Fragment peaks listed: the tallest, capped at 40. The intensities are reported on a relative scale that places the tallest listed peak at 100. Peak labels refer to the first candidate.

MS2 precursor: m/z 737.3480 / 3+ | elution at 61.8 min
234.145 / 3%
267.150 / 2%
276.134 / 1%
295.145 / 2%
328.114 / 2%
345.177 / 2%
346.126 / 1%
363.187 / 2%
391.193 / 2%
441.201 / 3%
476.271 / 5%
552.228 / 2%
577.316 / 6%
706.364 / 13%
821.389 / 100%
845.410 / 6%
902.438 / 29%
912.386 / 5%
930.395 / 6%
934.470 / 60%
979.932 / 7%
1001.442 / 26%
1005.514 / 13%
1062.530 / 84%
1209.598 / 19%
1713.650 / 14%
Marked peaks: 234.145 y2 +SK; 363.187 y3 +E; 476.271 y4 +I; 577.316 y5 +T; 706.364 y6 +E; 821.389 y7 +D; 934.470 y8 +I; 1005.514 y9 +A; 1062.530 y10 +G; 1209.598 y11 +F; 295.145 b2 +FF; 930.395 b8; 1001.442 b9 +A; 345.177 y3-H2O; 912.386 b8-H2O; 267.150 a2; 276.134 internal AFG; 328.114 internal DET-H2O; 346.126 internal DET
Ranking: {"FFSQGYEAAFGAIDETIESK": "high, 99%"}
Modifications: none; Formula: C101H144N22O34; Monoisotopic mass: 2209.0215 Da; Intensity explained: 85%; Cleavages seen: 12 of 19; Residues the ladder does not order: S3-A8, S19-K20

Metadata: Peptides were produced with trypsin as the protease. Acquisition was done on Q Exactive.